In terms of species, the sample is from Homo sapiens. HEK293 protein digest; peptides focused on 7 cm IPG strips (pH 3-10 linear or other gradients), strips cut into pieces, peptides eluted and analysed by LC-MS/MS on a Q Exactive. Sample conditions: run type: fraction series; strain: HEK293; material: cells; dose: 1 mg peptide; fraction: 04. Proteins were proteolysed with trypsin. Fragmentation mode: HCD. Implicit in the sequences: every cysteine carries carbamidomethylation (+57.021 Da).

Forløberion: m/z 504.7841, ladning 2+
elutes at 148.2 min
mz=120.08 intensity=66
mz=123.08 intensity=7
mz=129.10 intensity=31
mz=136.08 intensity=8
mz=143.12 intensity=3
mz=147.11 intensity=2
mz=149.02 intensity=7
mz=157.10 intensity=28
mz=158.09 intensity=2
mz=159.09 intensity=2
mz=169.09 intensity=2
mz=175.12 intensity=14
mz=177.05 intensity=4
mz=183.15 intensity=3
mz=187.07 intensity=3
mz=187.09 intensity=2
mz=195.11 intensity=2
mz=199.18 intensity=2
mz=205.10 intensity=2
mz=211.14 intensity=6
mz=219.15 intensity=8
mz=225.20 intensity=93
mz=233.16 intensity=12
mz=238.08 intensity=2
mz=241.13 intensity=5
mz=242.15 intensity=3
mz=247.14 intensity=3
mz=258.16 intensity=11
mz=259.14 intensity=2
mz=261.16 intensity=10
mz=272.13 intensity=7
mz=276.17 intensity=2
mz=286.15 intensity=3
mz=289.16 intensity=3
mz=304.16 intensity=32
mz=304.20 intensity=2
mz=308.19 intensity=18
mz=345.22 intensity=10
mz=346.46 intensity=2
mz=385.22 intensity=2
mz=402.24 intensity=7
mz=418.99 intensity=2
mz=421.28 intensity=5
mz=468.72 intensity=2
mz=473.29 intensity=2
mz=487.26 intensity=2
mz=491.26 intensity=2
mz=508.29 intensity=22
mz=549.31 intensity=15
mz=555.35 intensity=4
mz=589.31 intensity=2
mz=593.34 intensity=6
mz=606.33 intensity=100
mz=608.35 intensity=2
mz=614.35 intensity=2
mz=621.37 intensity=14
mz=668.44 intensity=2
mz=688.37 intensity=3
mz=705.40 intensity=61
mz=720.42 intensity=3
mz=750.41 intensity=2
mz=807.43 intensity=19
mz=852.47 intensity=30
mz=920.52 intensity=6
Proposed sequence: [Carbamyl]-LFVGFLNR - confident, 99%
Elemental formula: C48H73N13O11 | Calculated monoisotopic mass: 1007.5553 Da | Precursor mass error: -1.6 ppm | Explained intensity: 60% | Cleavages seen: 7 of 7 | Observed mass: 1007.554 Da | Residues the ladder does not order: none
Assigned peaks: imm F (120.08), a1 (129.10), b1 (157.10), y1-17 (158.09), y1 (175.12), internal-GF (205.10), internal-FV-28 (219.15), internal-FL-28 (233.16), internal-FV (247.14), internal-FL (261.16), y2-17 (272.13), a2 (276.17), b2-18 (286.15), y2 (289.16), b2 (304.16), y3 (402.24), y4 (549.31), b5-18 (589.31), y5 (606.33), y6-17 (688.37), y6 (705.40), y7 (852.47)